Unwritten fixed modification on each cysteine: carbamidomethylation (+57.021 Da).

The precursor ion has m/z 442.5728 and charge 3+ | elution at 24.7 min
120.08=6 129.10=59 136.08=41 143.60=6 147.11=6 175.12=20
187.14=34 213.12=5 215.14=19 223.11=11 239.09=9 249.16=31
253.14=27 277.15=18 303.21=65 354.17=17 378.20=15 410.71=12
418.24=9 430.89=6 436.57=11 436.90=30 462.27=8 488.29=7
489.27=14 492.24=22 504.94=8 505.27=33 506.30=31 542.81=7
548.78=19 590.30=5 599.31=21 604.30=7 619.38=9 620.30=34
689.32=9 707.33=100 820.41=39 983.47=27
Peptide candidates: {"KTLYISDSDKR": 0.99}
Modified residues: none
Precursor mass error: -1.6 ppm
Cleavages seen: 10 of 10
From protein: Recombining binding protein suppressor of hairless (RBPJ, Q06330)
Location: 126-136
Precursor neutral mass: 1324.697 Da
Stretches of unproven order: none
Fragment assignments: y(1) = 175.12; y(2) = 303.21; y(3) = 418.24; y(4) = 505.27; y(4)++ = 253.14; y(5) = 620.30; y(6) = 707.33; y(6)++ = 354.17; y(7) = 820.41; y(7)++ = 410.71; y(8) = 983.47; y(8)++ = 492.24; y(9)++ = 548.78; y(10)++ = 599.31; b(4) = 506.30; b(5) = 619.38; y(2)-NH3++ = 143.60; y(6)-H2O = 689.32; y(10)-H2O++ = 590.30; b(2)-NH3 = 213.12; b(4)-H2O = 488.29; b(4)-NH3 = 489.27; parent-H2O+++ = 436.57; parent-NH3+++ = 436.90; TL-CO internal = 187.14; TL internal = 215.14; LY-CO internal = 249.16; LY internal = 277.15; TLY internal = 378.20; immonium Y = 136.08

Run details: Material from Homo sapiens was analysed. Fragmentation was carried out by HCD.